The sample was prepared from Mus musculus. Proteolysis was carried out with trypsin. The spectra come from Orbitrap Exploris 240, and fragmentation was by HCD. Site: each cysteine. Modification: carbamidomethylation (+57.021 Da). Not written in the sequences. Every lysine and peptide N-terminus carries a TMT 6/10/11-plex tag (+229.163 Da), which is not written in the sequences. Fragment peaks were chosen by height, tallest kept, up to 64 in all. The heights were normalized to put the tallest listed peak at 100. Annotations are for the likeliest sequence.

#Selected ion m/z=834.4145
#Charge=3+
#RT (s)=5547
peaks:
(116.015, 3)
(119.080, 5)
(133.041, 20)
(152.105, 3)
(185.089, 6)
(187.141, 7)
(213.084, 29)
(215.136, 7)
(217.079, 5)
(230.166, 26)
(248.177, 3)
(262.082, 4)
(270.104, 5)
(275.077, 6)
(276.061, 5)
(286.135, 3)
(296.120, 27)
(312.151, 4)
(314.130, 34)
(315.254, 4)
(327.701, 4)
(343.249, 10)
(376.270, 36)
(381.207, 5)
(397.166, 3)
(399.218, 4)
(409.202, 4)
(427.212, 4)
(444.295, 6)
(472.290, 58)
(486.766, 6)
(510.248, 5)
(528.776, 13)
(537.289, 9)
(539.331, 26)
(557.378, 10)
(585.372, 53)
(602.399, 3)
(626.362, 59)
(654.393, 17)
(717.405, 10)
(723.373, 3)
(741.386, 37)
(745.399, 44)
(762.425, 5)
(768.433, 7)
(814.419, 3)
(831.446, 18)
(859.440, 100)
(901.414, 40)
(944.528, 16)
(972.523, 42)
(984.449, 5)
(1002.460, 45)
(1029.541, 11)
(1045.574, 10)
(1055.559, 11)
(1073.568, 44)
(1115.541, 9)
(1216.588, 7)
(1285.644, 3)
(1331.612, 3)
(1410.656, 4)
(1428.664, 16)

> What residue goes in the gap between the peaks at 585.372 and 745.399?
With a residue mass of 160.031, cysteine (C) with carbamidomethylation matches the gap of 160.027.

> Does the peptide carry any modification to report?
No, nothing to report.

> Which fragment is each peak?
133.041 is imm(C(cam)); 185.089 is PD-CO internal; 187.141 is LT-CO internal; 213.084 is PD internal; 215.136 is LT internal; 217.079 is DT internal; 230.166 is tag ion; 262.082 is TC internal; 275.077 is CN internal; 276.061 is CD internal; 296.120 is TPD-H2O internal; 314.130 is TPD internal; 315.254 is a1; 343.249 is b1; 376.270 is y1; 427.212 is LTPD internal; 444.295 is a2; 472.290 is b2; 539.331 is y2; 557.378 is a3; 585.372 is b3; 626.362 is y3; 717.405 is a4; 723.373 is y4-H2O; 741.386 is y4; 745.399 is b4; 831.446 is a5; 859.440 is b5; 901.414 is y5; 944.528 is a6; 972.523 is b6; 984.449 is y6-H2O; 1002.460 is y6; 1045.574 is a7; 1055.559 is b7-H2O; 1073.568 is b7; 1115.541 is y7; 1216.588 is y8; 1285.644 is b9; 1331.612 is y9; 1410.656 is y10-H2O; 1428.664 is y10

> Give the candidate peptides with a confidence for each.
LEICNLTPDTLTCDSYK
P(correct): 99%
Runners-up: none in contention

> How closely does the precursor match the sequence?
m/z (calc) = 834.4271; error = -15.1 ppm.